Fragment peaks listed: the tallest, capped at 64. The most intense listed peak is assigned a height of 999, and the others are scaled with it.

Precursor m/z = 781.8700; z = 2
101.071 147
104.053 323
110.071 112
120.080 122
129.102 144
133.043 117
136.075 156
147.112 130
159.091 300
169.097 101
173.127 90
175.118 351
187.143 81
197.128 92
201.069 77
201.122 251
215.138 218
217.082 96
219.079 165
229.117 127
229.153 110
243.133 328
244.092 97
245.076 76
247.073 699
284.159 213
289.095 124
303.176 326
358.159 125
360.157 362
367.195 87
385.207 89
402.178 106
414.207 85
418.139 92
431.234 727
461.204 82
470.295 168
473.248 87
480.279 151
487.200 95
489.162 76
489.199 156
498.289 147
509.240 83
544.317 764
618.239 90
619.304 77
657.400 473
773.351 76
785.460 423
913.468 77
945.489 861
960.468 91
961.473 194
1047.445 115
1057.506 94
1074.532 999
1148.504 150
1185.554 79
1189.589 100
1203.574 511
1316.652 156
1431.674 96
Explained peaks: y1 +R 175.12, y2 +Q 303.18, y3 +Q 431.23, y4 +I 544.32, y5 +I 657.40, y6 +Q 785.46, y7 +C[+57.0215] 945.49, y7^2 473.25, y8 +E 1074.53, y9 +E 1203.57, y10 +L 1316.65, y11 +D 1431.67, b2 +MD 247.07, b3 +L 360.16, b4 +E 489.20, b5 +E 618.24, y3-NH3 414.21, y8-NH3 1057.51, y9-H2O 1185.55, a2 219.08, a4 461.20, precursor-NH3^2 773.35, internal DL-CO 201.12, internal LE-CO 215.14, internal DL 229.12, internal LE 243.13, internal C[+57.0215]Q 289.10, internal DLE 358.16, internal C[+57.0215]QI 402.18, internal EC[+57.0215]Q 418.14, internal DLEE 487.20, immonium Q 101.07, immonium M 104.05, immonium C(cam) 133.04
Hits: {"MDLEEC[+57.0215]QIIQQR": 0.99}
Modifications: carbamidomethylation on C6; Precursor error: +1.7 ppm; Cleavages seen: 11 of 11; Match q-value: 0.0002; Protein: Spectrin beta chain (LOC116290061, A0A6P8HCV3); Protein positions: 920-931; Neutral mass: 1561.725 Da; Order not fixed by the main ion series: none

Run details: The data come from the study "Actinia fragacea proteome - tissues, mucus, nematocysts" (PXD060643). The sample is from Actinia fragacea. Protein digestion was performed with trypsin. The instrument in this experiment was Q Exactive HF.